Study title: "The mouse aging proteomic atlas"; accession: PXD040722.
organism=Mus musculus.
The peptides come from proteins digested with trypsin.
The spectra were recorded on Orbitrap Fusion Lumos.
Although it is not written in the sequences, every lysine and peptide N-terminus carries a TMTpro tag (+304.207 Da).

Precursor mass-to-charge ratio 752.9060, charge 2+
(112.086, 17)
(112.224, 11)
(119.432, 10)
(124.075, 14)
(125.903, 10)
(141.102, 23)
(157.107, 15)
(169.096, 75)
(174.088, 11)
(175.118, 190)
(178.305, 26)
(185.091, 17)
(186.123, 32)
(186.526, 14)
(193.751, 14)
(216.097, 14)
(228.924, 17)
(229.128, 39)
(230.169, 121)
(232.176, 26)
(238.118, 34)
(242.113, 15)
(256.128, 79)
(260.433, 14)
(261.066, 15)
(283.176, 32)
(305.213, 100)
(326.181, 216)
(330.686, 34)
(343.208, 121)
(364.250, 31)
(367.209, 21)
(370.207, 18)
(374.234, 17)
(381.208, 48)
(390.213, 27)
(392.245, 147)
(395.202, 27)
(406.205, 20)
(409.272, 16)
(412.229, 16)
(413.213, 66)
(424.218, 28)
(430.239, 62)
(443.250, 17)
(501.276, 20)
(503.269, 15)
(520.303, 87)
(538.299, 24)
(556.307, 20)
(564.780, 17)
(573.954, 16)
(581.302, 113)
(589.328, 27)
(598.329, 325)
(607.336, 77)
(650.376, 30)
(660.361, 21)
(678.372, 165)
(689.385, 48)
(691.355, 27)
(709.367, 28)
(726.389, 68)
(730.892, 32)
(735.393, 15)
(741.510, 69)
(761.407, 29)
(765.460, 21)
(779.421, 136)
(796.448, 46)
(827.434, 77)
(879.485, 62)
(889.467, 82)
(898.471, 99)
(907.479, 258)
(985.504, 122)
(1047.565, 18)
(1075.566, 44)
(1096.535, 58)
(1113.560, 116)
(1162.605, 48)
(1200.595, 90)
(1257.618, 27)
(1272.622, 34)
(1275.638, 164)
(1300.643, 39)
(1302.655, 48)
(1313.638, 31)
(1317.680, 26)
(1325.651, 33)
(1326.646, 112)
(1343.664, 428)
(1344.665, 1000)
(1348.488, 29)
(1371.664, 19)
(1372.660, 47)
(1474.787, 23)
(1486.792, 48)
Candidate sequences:
  SQSATQPASPAR (prob. 99%)
Modifications: only the fixed ones; Elemental formula: C56[13C]7H106N18[15N]2O22; Calculated mass: 1503.7966 Da; Mass error: +0.6 ppm; Share of listed intensity explained: 52%; Cleavages seen: 10 of 11; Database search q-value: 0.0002; Source protein: Alpha-ketoglutarate-dependent dioxygenase alkB homolog 3 (Alkbh3, Q8K1E6); Order taken from the database: P10-A11
Fragment ions:
| m/z | ion |
|---|---|
| 112.09 | imm R-NH3 |
| 141.10 | PA-CO internal |
| 157.11 | y1-H2O |
| 169.10 | PA internal |
| 175.12 | y1 |
| 185.09 | SP internal |
| 216.10 | QS internal |
| 229.13 | y2-NH3 |
| 238.12 | PAS-H2O internal |
| 256.13 | PAS internal |
| 305.21 | whole tag |
| 326.18 | y3-NH3 |
| 343.21 | y3 |
| 364.25 | a1 |
| 392.25 | b1 |
| 412.23 | y4-H2O |
| 413.21 | y4-NH3 |
| 424.22 | PASPA internal |
| 430.24 | y4 |
| 501.28 | y5 |
| 520.30 | b2 |
| 581.30 | y6-NH3 |
| 589.33 | b3-H2O |
| 598.33 | y6 |
| 607.34 | b3 |
| 650.38 | a4 |
| 660.36 | b4-H2O |
| 678.37 | b4 |
| 709.37 | y7-NH3 |
| 726.39 | y7 |
| 761.41 | b5-H2O |
| 779.42 | b5 |
| 827.43 | y8 |
| 879.49 | a6 |
| 889.47 | b6-H2O |
| 898.47 | y9 |
| 907.48 | b6 |
| 985.50 | y10 |
| 1047.57 | a8 |
| 1075.57 | b8 |
| 1096.54 | y11-NH3 |
| 1113.56 | y11 |
| 1162.61 | b9 |